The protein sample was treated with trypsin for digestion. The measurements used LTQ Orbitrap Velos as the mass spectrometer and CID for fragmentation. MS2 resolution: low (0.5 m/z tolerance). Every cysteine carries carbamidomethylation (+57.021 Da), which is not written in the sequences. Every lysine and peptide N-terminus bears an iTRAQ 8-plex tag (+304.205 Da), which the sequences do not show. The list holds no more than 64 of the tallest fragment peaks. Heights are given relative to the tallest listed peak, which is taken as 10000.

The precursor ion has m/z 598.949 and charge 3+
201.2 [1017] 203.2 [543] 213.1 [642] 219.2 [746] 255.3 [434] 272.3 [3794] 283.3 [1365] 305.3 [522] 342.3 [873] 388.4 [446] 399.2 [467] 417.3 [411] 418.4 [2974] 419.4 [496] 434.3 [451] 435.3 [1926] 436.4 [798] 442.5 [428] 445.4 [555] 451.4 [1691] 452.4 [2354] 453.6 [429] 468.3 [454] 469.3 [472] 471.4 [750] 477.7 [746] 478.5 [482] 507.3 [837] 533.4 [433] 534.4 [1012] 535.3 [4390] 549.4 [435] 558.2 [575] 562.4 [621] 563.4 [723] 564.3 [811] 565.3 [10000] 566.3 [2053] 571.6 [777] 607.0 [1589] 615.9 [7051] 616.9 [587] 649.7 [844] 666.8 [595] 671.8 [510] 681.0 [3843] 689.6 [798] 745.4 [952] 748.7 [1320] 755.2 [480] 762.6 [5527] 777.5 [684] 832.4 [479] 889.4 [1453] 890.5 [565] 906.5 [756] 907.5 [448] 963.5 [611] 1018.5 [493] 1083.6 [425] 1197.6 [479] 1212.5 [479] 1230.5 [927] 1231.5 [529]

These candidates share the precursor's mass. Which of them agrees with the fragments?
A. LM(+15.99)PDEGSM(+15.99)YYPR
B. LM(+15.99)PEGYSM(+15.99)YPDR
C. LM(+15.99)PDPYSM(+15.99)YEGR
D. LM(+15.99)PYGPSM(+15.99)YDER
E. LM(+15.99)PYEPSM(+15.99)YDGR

Best fit: A

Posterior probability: 99%
Fragment ions:
565.3  b(2)
615.9  y(10)++
762.6  b(10)++
681.0  b(9)++
272.3  y(2)
418.4  b(1)
566.3  b(2) M+1
435.3  y(3)
607.0  y(10)-H2O++
889.4  y(7)
283.3  b(2)++
745.4  y(5)
1230.5  y(10)
906.5  b(5)
777.5  b(4)
963.5  b(6)
890.5  y(7) M+1
445.4  y(7)++
1231.5  y(10) M+1
419.4  b(1) M+1
1018.5  y(8)
1212.5  y(10)-H2O
1197.6  b(8)
832.4  y(6)
907.5  b(5) M+1